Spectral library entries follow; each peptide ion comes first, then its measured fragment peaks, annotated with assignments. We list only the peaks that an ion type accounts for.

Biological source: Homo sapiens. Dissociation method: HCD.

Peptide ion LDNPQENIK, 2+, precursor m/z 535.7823
129.105 7 y1-H2O
130.088 3 y1-NH3
147.115 11 y1
201.126 25 a2
226.122 7 internal PQ
229.122 46 b2
230.081 6 internal DN
343.166 13 b3
355.167 5 internal PQE
364.706 3 y6++
374.244 11 y3
469.210 12 internal NPQE
485.277 7 y4-H2O
503.289 17 y4
582.298 11 internal PQENI
614.326 6 y5-NH3
631.351 12 y5
711.379 3 y6-NH3
728.405 100 y6
842.450 37 y7
957.478 27 y8
Conf.: confident

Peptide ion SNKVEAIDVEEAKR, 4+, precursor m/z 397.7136
102.055 33 immonium E
175.119 58 y1
243.145 19 y4-H2O++
300.154 14 internal VEA
307.664 22 y5-H2O++
316.670 15 y5++
366.207 29 y6++
374.249 24 y3
423.718 76 y7++
429.250 16 b4
503.293 47 y4
614.321 17 y5-H2O
629.325 24 b6
632.334 100 y5
731.401 22 y6
846.430 54 y7
Conf.: confident